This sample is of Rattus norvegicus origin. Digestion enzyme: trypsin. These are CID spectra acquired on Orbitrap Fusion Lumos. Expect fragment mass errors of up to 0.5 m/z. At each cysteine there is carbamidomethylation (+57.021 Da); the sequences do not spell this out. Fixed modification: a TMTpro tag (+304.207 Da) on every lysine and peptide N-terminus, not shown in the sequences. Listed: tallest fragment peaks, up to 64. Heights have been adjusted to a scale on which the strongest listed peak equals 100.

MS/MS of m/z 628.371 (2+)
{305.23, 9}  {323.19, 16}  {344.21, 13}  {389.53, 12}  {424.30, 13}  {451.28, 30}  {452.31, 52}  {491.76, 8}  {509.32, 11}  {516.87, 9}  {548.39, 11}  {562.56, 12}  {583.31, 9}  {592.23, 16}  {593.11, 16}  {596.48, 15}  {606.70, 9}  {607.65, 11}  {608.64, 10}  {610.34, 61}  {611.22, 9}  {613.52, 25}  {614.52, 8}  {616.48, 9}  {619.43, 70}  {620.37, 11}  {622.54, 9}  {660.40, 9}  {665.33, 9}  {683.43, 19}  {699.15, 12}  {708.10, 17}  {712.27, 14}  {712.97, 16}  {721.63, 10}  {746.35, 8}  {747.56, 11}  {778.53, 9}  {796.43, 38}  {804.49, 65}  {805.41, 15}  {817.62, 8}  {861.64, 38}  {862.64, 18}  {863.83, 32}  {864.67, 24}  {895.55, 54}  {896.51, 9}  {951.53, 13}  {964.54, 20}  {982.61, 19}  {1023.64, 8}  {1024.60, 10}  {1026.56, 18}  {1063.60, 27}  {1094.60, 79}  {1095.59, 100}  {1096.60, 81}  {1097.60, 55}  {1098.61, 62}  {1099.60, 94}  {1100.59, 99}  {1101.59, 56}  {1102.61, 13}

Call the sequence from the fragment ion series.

Precursor record: m/z 628.371 | charge 2+ | neutral mass 1254.727 Da.

y ladder, starting at 19.018 for water plus a proton, read from the C-terminus:
y? 660.40: +641.38 = residues left unassigned
y? 747.56: +87.16 = S
y? 804.49: +56.93 = G
Mass difference, last y ion to MH+: 451.24 = F with the terminal +304.21

Here is the b series, read from the N-terminus and starting from a proton (1.007):
b1 452.31: +451.30 = F with the terminal +304.21
b2 509.32: +57.01 = G
b3 596.48: +87.16 = S
b4 683.43: +86.95 = S
b5 796.43: +113.00 = L/I
b6 895.55: +99.12 = V
b7 982.61: +87.06 = S
Last b ion to whole peptide (MH+, less water): 255.11 = a gap consistent with R + V

What the steps support is FGSSLVS[gap 255.11]; they leave the rest open. Read L as L or I.

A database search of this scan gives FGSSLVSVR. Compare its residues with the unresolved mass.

VR accounts for the 255.11 gap (calc. 255.170).
Its calculated mass is 1254.726 Da, and the precursor gives 1254.727.

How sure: high
Labelled peaks:
660.40 y6
747.56 y7
804.49 y8
452.31 b1
509.32 b2
596.48 b3
683.43 b4
796.43 b5
895.55 b6
982.61 b7
344.21 y3-NH3
665.33 b4-H2O
778.53 b5-H2O
964.54 b7-H2O
1063.60 b8-H2O
424.30 a1
619.43 p-H2O++
805.41 y8 iso1
896.51 b6 iso1